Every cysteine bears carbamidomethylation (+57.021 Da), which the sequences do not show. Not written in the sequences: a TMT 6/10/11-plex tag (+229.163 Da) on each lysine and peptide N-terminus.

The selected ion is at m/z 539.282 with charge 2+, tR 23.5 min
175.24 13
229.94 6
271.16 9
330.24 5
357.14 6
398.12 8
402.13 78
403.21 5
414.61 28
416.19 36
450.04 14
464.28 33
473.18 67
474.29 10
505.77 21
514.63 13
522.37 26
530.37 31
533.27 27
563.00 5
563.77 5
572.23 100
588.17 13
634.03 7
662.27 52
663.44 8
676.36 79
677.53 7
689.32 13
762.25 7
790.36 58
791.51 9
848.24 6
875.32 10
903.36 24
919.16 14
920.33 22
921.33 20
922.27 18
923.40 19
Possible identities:
1. GDMEQIR | 0.99
Elemental formula: C41[13C]4H77N12[15N]O15S
Calculated monoisotopic mass: 1076.5487 Da
Share of listed intensity explained: 48%
Cleavages seen: 5 of 6
Observed mass: 1076.549 Da
Residues the ladder does not order: G1-D2
Assigned peaks:
175.24 13 y1
229.94 6 unassigned
271.16 9 y2-17
330.24 5 unassigned
357.14 6 unassigned
398.12 8 y3-18
402.13 78 b2
403.21 5 b2 M+1
414.61 28 unassigned
416.19 36 y3
450.04 14 unassigned
464.28 33 unassigned
473.18 67 unassigned
474.29 10 unassigned
505.77 21 unassigned
514.63 13 unassigned
522.37 26 unassigned
530.37 31 prec-18^2
533.27 27 b3
563.00 5 unassigned
563.77 5 unassigned
572.23 100 unassigned
588.17 13 unassigned
634.03 7 unassigned
662.27 52 b4
663.44 8 b4 M+1
676.36 79 y5
677.53 7 y5 M+1
689.32 13 unassigned
762.25 7 a5
790.36 58 b5
791.51 9 b5 M+1
848.24 6 unassigned
875.32 10 unassigned
903.36 24 b6
919.16 14 unassigned
920.33 22 unassigned
921.33 20 unassigned
922.27 18 unassigned
923.40 19 unassigned

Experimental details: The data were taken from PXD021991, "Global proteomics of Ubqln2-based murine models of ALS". The study covers Homo sapiens and Mus musculus. Conditions of this sample: material: hippocampus; tmt channels: Ubqln2 knockout and wild type littermates mixed; method: TMT10-plex SPS-MS3, Orbitrap Fusion; fraction: 6. Digest: trypsin. Fragmentation type: CID. MS2 resolution: low (0.5 m/z tolerance).